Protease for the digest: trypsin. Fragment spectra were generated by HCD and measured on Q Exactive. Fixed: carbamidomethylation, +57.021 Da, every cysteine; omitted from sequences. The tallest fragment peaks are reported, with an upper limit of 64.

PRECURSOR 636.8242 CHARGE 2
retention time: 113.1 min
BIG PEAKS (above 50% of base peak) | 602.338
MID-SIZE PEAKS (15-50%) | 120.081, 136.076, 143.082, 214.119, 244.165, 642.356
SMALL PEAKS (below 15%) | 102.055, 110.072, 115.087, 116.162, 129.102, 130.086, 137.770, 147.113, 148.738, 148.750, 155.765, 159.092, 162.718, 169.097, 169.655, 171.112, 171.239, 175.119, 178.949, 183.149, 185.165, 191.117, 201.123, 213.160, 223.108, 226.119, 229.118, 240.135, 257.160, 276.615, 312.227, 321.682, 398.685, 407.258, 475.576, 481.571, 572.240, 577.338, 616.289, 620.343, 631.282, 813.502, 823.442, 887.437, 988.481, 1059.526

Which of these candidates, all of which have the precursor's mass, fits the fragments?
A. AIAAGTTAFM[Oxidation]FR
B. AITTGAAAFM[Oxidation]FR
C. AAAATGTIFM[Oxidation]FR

C, namely AAAATGTIFM[Oxidation]FR.

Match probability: 0.99
Fragment matches: y1 +R = 175.119, y4 +FM[Oxidation]F = 616.289, y7 +GTI = 887.437, y8 +T = 988.481, y9 +A = 1059.526, b2 +AA = 143.082, b3 +A = 214.119, y7-CH4SO = 823.442, a2 = 115.087, imm(F) = 120.081